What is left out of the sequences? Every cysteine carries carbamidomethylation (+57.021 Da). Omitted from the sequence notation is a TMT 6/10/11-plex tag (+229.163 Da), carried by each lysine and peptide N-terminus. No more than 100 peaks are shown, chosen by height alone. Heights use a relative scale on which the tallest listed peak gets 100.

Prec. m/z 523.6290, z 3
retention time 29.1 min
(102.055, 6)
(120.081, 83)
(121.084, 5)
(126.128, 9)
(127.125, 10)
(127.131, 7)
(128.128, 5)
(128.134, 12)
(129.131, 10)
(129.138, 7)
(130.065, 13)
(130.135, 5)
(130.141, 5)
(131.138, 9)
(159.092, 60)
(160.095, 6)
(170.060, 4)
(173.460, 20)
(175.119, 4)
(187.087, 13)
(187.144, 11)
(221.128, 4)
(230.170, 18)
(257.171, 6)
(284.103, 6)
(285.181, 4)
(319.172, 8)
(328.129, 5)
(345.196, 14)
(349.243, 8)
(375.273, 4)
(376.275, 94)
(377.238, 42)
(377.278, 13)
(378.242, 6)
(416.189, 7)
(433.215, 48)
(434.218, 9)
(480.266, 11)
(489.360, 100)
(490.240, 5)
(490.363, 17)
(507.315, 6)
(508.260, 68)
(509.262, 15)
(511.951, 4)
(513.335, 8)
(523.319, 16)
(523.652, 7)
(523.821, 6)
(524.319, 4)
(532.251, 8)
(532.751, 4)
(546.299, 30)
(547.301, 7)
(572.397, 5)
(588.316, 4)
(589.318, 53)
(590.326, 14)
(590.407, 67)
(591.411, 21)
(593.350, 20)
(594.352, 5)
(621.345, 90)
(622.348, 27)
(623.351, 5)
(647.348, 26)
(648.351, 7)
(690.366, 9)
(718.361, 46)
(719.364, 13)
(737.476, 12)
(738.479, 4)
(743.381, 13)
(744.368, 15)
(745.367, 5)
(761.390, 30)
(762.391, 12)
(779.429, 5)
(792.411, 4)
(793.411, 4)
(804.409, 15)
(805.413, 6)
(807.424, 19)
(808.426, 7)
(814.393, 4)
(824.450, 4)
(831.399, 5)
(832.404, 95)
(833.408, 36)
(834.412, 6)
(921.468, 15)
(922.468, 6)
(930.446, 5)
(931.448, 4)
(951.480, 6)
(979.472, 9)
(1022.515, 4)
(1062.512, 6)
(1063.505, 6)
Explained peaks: 102.055 imm E, 120.081 imm F, 121.084 imm F M+1, 126.128 reporter ion, 127.125 reporter ion, 127.131 reporter ion, 128.128 reporter ion, 128.134 reporter ion, 129.131 reporter ion, 129.138 reporter ion, 130.135 reporter ion, 130.141 reporter ion, 131.138 reporter ion, 230.170 intact tag, 349.243 a1, 376.275 y1, 377.238 b1, 377.278 y1 M+1, 378.242 b1 M+1, 489.360 y2, 490.363 y2 M+1, 572.397 y3-18, 588.316 y8-17(2+), 589.318 b3, 590.326 b3 M+1, 590.407 y3, 591.411 y3 M+1, 690.366 a4, 718.361 b4, 719.364 b4 M+1, 737.476 y4, 738.479 y4 M+1, 804.409 a5, 805.413 a5 M+1, 814.393 b5-18, 832.404 b5, 833.408 b5 M+1, 834.412 b5 M+2, 951.480 a6, 979.472 b6, 1062.512 b7-18
Rank 1: FPDENFTLK
Match confidence: very high, 99%
Alternatives: none
Mods: only the fixed ones | Mass error: -0.0 ppm | Explained intensity: 53% | Cleavages seen: 7 of 8 | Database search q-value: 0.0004 | Protein match: Peptidyl-prolyl cis-trans isomerase F, mitochondrial (PPIF, P30405) | Organism: Homo sapiens | Neutral mass: 1567.865 Da
Another precursor seems to contribute: DYIWNTLNSGR, 3+, precursor 523.27. Ions: 175.119 y1, 319.172 y3, 433.215 y4, 508.260 b2, 546.299 y5, 621.345 b3, 647.348 y6, 761.390 y7, 807.424 b4, 921.468 b5, 1022.515 b6

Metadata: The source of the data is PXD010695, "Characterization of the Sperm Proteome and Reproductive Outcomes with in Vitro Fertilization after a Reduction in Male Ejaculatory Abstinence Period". The sample was taken from Homo sapiens. Sample conditions: material: sperm from semen; clinical group: normal. Digestion protease: trypsin. MS2 spectra: HCD, acquired on Orbitrap Fusion.